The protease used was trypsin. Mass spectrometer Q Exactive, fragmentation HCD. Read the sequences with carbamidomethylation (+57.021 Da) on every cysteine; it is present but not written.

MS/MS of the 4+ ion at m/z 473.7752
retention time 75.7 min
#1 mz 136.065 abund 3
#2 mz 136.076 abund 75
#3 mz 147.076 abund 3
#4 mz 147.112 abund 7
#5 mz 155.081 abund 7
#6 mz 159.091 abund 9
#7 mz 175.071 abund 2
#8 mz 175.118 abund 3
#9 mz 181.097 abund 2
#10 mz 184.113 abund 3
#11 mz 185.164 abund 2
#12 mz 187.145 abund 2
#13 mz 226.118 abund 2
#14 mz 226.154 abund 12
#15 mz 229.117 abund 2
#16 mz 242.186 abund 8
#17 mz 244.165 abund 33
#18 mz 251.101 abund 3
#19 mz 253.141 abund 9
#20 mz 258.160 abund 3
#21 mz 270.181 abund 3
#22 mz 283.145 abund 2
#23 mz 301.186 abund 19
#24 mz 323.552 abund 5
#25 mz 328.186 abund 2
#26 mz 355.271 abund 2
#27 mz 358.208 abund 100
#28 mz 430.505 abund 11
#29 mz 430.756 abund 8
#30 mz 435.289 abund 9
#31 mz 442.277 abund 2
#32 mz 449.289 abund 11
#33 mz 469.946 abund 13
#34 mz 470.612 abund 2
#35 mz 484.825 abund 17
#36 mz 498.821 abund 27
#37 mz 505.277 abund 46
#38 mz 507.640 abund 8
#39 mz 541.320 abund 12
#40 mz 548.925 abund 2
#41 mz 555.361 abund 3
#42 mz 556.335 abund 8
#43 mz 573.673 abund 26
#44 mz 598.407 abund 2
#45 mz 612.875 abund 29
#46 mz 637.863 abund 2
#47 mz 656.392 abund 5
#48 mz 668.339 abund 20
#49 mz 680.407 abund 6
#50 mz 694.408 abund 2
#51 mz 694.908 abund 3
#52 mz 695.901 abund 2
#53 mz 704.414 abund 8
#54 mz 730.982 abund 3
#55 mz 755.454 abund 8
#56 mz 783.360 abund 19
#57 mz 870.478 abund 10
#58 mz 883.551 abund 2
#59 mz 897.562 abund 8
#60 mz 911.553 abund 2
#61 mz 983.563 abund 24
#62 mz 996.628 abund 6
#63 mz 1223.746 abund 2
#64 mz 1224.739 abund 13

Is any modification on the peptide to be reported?
No.

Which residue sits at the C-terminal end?
Lysine, K.

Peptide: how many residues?
Peptide length = 16 residues.

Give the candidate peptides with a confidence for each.
#1 LKISRIWVLDYFGGPK | 0.99

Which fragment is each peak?
358.208: y(4); 136.076: immonium Y; 505.277: y(5); 244.165: y(2); 612.875: b(10) 2+; 498.821: b(8) 2+; 668.339: y(6); 783.360: y(7); 301.186: y(3); 1224.739: b(10); 226.154: y(2)-H2O; 449.289: b(7) 2+; 159.091: immonium W; 253.141: y(5) 2+; 242.186: b(2); 897.562: b(7); 147.112: y(1); 155.081: internal GP; 996.628: b(8); 555.361: b(9) 2+; 694.908: b(11) 2+ M+1; 694.408: b(11) 2+; 229.117: internal LD; 328.186: internal VLD; 598.407: b(5); 355.271: b(3)

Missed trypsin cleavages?
The sequence shows 2: after K2 and R5.

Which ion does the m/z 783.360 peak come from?
That peak, m/z 783.360, is y(7): the last 7 residues (DYFGGPK), charge 1+.

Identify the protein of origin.
Protein CREG1 (Creg1, O88668), residues 192 to 207.

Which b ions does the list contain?
b2, b3, b5, b7, b8, b9, b10 and b11.